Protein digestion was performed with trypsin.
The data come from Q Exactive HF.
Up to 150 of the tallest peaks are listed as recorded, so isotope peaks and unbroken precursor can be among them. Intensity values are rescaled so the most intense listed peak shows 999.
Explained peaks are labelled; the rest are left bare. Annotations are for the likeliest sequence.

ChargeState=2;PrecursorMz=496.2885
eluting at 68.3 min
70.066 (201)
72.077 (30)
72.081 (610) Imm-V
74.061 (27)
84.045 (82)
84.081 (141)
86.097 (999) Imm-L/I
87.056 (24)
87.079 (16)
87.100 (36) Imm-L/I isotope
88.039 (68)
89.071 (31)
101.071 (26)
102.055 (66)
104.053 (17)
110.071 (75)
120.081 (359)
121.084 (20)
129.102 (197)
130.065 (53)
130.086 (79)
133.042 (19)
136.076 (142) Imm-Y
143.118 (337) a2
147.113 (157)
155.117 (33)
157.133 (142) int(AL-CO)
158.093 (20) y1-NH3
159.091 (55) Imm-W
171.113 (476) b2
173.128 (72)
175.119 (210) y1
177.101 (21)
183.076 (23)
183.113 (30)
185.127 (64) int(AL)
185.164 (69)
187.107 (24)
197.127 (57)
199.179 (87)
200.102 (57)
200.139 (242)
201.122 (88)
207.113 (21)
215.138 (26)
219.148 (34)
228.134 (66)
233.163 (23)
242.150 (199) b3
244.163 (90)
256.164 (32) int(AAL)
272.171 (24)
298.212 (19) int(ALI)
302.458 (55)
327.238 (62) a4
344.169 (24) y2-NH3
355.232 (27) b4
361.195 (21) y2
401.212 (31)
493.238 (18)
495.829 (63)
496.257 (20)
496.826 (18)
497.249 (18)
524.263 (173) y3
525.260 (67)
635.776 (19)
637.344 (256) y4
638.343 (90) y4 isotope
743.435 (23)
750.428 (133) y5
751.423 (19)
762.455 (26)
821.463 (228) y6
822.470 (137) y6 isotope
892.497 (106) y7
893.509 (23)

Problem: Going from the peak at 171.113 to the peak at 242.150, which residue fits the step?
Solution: The separation is 71.037, consistent with alanine (A) at residue mass 71.037.

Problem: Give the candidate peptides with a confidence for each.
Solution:
  VAALIYWR [99%]

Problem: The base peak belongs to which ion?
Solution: That peak, m/z 86.097, is Imm-L/I: the immonium ion of leucine or isoleucine.

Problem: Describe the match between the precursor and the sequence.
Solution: Theory gives m/z 496.2898; the error is then -2.7 ppm.

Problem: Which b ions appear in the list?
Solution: b2, b3 and b4.

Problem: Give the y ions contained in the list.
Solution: y1, y2, y3, y4, y5, y6 and y7.